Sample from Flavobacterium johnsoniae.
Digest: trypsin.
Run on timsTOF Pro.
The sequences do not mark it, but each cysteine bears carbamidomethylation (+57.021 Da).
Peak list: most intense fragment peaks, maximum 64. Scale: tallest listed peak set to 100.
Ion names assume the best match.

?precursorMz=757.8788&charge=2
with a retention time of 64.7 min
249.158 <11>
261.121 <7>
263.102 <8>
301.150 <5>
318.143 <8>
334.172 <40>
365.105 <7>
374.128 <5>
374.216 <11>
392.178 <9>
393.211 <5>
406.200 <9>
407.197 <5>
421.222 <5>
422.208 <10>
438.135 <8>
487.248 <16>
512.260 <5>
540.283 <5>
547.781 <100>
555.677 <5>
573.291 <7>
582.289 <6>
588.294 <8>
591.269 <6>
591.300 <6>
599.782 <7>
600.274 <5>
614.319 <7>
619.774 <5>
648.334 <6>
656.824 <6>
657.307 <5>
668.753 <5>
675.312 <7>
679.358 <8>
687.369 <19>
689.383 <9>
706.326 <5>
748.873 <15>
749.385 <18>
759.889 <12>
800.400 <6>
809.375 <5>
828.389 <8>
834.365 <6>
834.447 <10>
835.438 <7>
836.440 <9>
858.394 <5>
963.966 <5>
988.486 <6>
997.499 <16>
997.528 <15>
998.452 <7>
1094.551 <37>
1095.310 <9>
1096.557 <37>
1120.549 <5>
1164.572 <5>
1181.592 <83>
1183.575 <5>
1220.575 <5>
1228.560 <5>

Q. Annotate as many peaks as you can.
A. internal-PY (261.121); b3 (334.172); y4 (487.248); y9^2 (547.781); y10-H2O^2 (582.289); y5 (588.294); y10^2 (591.300); y6 (687.369); precursor-H2O^2 (748.873); a7 (800.400); b7 (828.389); y7 (834.447); y8 (997.499); y9 (1094.551); y10-NH3 (1164.572); y10 (1181.592)

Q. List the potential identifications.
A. GYLSPYFVTNPEK (0.99)

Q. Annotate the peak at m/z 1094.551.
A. Identity of m/z 1094.551: y9 - the last 9 residues (PYFVTNPEK), charge 1+.

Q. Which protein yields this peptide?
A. Chaperonin GroEL (groEL, A5FIV1), residues 198 to 210.

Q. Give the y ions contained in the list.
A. y4, y5, y6, y7, y8, y9 and y10.

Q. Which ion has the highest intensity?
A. It is y9^2 at m/z 547.781: the last 9 residues (PYFVTNPEK), charge 2+.